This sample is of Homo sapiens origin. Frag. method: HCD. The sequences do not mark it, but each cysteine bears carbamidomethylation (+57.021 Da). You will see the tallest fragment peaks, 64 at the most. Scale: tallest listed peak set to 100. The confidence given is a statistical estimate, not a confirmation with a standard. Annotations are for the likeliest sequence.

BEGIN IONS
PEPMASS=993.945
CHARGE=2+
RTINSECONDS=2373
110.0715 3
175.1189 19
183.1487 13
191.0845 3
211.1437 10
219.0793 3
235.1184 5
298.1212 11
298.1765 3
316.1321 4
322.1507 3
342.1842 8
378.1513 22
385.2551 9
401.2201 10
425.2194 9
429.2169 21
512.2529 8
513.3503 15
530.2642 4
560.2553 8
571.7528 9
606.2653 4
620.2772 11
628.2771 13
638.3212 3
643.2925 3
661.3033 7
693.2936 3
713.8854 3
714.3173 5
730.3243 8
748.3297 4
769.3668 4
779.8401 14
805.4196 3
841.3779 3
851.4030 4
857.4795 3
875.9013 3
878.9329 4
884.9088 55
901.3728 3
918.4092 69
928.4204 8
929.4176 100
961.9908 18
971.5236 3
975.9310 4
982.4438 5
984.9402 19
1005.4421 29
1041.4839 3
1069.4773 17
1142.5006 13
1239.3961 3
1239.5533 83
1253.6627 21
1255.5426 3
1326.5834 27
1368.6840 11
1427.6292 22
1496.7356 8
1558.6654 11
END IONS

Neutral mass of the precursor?
That works out to 1985.875 Da: (m/z − 1.00728) × 2.

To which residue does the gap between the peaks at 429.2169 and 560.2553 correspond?
Observed 131.0384, residue mass 131.0405, matched to methionine (M).

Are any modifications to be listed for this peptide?
Modifications to report: none.

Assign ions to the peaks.
110.07  imm(H)
175.12  y1+
183.15  int(PI-CO)
191.08  a2+
211.14  int(PI)
219.08  b2+
235.12  int(PH)
298.12  b3-H2O+
298.18  int(SPI)
316.13  b3+
322.15  int(SPH)
342.18  int(PIM)
401.22  a4+
429.22  b4+
530.26  int(PIMTS)
560.26  b5+
571.75  y11++
606.27  y5+
620.28  y12++
643.29  b6-H2O+
661.30  b6+
693.29  y6+
714.32  y14++
730.32  b7-H2O+
748.33  b7+
779.84  y15++
875.90  y17-H2O++
884.91  y17++
901.37  y9-NH3+
918.41  y9+
928.42  y18++
982.44  b9+
984.94  precursor-H2O++
1005.44  y10+
1041.48  a10+
1069.48  b10+
1142.50  y11+
1239.55  y12+
1326.58  y13+
1427.63  y14+
1558.67  y15+

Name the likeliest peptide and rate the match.
MSPIMTSPHSPGASGNMER
P(correct): 0.99
Likely also present: MVM[+15.9949]IQDGPQNTGADKPLR (2+, m/z 993.99): b3+ 378.15, y3+ 385.26, y4+ 513.35, y8+ 857.48, y9+ 971.52, y12+ 1253.66, y13+ 1368.68, y14+ 1496.74